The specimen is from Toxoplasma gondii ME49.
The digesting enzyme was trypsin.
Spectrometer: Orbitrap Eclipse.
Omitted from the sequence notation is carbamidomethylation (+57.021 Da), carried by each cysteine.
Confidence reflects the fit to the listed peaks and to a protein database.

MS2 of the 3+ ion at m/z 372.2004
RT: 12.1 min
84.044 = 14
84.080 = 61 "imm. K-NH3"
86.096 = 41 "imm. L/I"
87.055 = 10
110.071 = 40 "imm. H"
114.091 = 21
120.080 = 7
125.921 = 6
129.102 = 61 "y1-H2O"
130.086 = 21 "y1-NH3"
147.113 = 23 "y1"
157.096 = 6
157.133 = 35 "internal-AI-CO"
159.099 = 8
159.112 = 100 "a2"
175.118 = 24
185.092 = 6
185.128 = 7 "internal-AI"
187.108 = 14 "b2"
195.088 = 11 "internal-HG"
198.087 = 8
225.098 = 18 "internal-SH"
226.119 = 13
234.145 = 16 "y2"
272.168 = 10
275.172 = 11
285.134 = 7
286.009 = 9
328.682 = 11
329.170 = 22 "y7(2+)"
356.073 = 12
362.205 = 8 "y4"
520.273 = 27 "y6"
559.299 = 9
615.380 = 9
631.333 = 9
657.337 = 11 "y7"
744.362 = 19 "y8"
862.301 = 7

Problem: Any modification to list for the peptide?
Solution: No.

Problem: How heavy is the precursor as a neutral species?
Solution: 1113.579 Da, found by subtracting 1.00728 from the m/z and multiplying the difference by 3.

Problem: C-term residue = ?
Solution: Lysine (K).

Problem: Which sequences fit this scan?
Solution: SVAISHGTGASK - 99%